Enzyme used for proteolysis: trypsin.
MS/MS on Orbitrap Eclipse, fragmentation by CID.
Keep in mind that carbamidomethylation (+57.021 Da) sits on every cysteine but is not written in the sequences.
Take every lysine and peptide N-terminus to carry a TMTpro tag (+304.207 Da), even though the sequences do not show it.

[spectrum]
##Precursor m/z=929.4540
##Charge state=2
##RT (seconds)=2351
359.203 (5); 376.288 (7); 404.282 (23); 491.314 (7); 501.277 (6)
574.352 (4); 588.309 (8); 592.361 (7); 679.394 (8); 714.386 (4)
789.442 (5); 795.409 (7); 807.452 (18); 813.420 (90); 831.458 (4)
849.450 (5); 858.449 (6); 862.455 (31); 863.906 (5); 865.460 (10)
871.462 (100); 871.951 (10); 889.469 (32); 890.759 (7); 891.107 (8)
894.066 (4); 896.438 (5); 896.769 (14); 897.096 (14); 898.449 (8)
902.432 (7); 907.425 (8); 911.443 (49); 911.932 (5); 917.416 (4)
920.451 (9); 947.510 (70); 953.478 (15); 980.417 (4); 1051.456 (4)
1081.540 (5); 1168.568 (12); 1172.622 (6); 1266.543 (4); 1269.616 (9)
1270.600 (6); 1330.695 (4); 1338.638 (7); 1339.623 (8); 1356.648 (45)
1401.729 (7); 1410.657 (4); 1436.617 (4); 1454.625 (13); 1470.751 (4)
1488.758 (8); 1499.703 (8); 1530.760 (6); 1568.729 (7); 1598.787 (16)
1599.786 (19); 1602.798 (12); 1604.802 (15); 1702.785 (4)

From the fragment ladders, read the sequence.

The precursor ion at m/z 929.4540 carries charge 2+, so its neutral mass is 1856.893 Da.

The y series is read from the C-terminus and starts from water plus a proton (19.018):
y? 359.203: +340.185 = a gap, not read here
y? 501.277: +142.074 = a gap consistent with A + A
y? 588.309: +87.032 = S
y? 813.420: +225.111 = possibly P + Q
y? 980.417: +166.997 = S(+79.97)
y? 1051.456: +71.039 = A
y? 1266.543: +215.087 = possibly N + T, or Q + S
y? 1454.625: +188.082 = possibly S + T
Final y -> MH+: 403.28 = V with the terminal +304.21

b ions: N-terminus first, starting mass one proton (1.007):
b1 404.282: +403.275 = V with the terminal +304.21
b2 491.314: +87.032 = S
b3 592.361: +101.047 = T
b4 679.394: +87.033 = S
b5 807.452: +128.058 = Q
b? 1270.600: +463.148 = a gap, not read here
b? 1499.703: +229.103 = possibly Q + T
Interval from the last b ion to the full peptide (MH+ less H2O): 340.19 = a gap, not read here

That gives VSTSQAS(ph)[225.111 Da]S[142.074 Da][340.185 Da]; these steps do not settle the rest.

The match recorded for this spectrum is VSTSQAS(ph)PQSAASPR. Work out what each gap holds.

225.111 Da is PQ, whose residues add up to 225.111.
142.074 Da is AA, whose residues add up to 142.074.
340.185 Da is SPR, whose residues add up to 340.186.
Calculated mass 1856.895 Da; observed 1856.893 Da.

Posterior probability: 0.99
Marked peaks: 359.203 = y3+, 376.288 = a1+, 404.282 = b1+, 491.314 = b2+, 501.277 = y5+, 574.352 = b3-H2O+, 588.309 = y6+, 592.361 = b3+, 679.394 = b4+, 789.442 = b5-H2O+, 795.409 = y8-H2O+, 807.452 = b5+, 813.420 = y8+, 920.451 = prec-H2O++, 947.510 = b7-H3PO4+, 953.478 = y10-H3PO4+, 980.417 = y9+, 1051.456 = y10+, 1081.540 = y11-H3PO4+, 1168.568 = y12-H3PO4+, 1172.622 = b9-H3PO4+, 1266.543 = y12+, 1269.616 = y13-H3PO4+, 1270.600 = b9+, 1330.695 = b11-H3PO4+, 1339.623 = b10-H2O+, 1356.648 = y14-H3PO4+, 1401.729 = b12-H3PO4+, 1410.657 = b11-H2O+, 1436.617 = y14-H2O+, 1454.625 = y14+, 1488.758 = b13-H3PO4+, 1499.703 = b12+, 1568.729 = b13-H2O+